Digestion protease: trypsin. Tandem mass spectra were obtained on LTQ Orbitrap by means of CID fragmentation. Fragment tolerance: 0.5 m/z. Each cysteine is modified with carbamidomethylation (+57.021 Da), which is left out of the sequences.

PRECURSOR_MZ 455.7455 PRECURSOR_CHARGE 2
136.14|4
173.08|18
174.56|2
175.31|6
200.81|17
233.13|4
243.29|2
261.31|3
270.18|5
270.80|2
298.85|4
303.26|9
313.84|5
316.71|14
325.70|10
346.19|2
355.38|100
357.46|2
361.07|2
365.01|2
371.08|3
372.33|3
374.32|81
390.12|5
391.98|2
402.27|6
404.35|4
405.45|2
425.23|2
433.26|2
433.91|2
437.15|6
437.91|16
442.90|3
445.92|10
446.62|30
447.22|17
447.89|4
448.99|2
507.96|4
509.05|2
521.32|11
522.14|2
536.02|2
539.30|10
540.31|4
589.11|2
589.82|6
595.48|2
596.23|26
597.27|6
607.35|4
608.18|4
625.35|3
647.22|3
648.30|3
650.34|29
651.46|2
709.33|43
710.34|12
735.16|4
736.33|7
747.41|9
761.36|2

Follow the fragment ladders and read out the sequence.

Charge 2+ and m/z 455.7455 put the neutral mass of the precursor at 909.476 Da.

y fragments, read from the C-terminus, starting with one water and one proton (19.018):
y2 303.26: +284.24 = possibly F + H, or H + M(+15.99), or K/Q + R
y4 521.32: +218.06 = possibly A + F, or A + M(+15.99), or M + S
y5 650.34: +129.02 = E
y6 747.41: +97.07 = P
Step from the last y ion to MH+: 163.07 = Y

b series, read from the N-terminus, starting from a proton (1.007):
b 390.12: +389.11 = residues left unassigned
b 736.33: +346.21 = possibly C(+57.02) + W
Remainder from the last b ion to MH+ minus water: 156.14 = R

Across the two ladders, b 736.33 to the complement of y 303.26: 128.10 = K/Q

From these steps alone: YPE<218.06>(K/Q)R.

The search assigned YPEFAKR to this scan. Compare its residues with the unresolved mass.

Gap 218.06 -> FA (218.106)
Peptide mass: 909.471 Da (calculated).

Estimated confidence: 99%
Assigned peaks: 233.13 -> a2+ | 303.26 -> y2+ | 316.71 -> y5-H2O++ | 325.70 -> y5++ | 374.32 -> y3+ or y6++ | 390.12 -> b3+ | 446.62 -> parent-H2O++ | 521.32 -> y4+ | 522.14 -> y4+ iso1 | 650.34 -> y5+ | 651.46 -> y5+ iso1 | 736.33 -> b6+ | 747.41 -> y6+